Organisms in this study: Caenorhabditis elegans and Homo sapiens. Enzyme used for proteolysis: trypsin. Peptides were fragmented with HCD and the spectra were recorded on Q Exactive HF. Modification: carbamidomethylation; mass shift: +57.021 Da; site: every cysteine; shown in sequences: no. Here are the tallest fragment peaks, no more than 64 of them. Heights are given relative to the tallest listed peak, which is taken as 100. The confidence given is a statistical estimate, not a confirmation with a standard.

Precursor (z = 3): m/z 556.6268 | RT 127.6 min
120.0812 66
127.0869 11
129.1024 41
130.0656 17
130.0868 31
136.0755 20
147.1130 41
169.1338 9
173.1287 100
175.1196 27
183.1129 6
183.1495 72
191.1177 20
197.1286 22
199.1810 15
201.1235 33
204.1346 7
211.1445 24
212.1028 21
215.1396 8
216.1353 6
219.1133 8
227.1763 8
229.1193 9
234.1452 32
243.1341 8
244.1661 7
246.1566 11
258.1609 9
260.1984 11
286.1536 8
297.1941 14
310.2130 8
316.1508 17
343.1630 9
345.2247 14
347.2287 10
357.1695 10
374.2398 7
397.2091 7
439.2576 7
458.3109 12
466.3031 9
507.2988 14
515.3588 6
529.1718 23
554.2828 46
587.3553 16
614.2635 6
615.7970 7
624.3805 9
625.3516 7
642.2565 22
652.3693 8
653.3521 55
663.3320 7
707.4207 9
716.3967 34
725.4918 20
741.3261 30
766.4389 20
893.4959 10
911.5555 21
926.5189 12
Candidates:
1. GGPILNDMVM(ox)HINLK (prob. 0.60)
2. GGPILNDM(ox)VMHINLK (prob. 0.30)
Matched peaks, assuming the first: y1-H2O 129.1024, y1 147.1130, y1-NH3 130.0868, b3 212.1028, y2 260.1984, y6-CH4SO 707.4207, y5 624.3805, y4^2 244.1661, y11-H2O^2 663.3320, y3 374.2398, y10^2 615.7970